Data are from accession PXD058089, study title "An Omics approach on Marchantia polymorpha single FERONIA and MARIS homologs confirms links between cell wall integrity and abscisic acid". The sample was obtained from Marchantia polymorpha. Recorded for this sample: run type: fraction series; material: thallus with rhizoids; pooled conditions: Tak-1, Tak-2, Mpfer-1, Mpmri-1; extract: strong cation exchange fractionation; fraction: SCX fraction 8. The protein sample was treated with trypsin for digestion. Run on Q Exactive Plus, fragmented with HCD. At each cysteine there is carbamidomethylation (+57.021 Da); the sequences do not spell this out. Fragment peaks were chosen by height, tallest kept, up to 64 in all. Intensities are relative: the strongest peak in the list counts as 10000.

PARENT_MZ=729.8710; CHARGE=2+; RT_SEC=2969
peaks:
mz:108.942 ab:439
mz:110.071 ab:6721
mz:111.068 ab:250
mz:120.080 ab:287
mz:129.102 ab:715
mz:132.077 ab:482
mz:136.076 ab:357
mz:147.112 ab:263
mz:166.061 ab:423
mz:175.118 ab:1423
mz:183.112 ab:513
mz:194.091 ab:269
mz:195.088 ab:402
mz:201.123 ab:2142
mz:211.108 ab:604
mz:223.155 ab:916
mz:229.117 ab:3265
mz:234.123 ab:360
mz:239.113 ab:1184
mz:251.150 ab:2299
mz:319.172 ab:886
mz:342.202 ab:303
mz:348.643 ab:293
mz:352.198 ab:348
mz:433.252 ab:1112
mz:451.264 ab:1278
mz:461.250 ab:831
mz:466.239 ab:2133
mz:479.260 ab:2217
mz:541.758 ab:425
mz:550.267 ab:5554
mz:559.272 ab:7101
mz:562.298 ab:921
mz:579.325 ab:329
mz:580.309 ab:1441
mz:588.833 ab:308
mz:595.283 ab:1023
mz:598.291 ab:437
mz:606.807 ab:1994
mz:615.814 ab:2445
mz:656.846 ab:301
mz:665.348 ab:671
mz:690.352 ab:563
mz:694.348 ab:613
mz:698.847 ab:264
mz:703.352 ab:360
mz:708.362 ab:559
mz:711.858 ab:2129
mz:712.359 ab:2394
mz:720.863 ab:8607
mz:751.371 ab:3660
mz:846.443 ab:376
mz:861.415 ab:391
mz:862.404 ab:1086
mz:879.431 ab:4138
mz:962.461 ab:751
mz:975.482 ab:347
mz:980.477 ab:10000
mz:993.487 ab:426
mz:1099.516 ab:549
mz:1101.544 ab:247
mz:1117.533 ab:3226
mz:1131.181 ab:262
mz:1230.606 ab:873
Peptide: EVLHTQGVEFGSR (confidence 99%)
Mods: none
Formula: C63H99N19O21
Mass error: +0.8 ppm
Matched intensity: 86%
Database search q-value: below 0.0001
Residues the ladder does not order: G11-S12
Peak labels:
mz,ion
175.118,y1
319.172,y3
466.239,y4
595.283,y5
694.348,y6
751.371,y7
879.431,y8
980.477,y9
1117.533,y10
559.272,y10 2+
1230.606,y11
615.814,y11 2+
665.348,y12 2+
229.117,b2
342.202,b3
479.260,b4
580.309,b5
708.362,b6
993.487,b9
861.415,y8-H2O
862.404,y8-NH3
962.461,y9-H2O
1099.516,y10-H2O
550.267,y10-H2O 2+
606.807,y11-H2O 2+
211.108,b2-H2O
461.250,b4-H2O
562.298,b5-H2O
690.352,b6-H2O
846.443,b8-H2O
975.482,b9-H2O
201.123,a2
451.264,a4
720.863,p-H2O 2+
223.155,int(LH-CO)
239.113,int(HT)
251.150,int(LH)
352.198,int(LHT)
110.071,imm(H)
120.080,imm(F)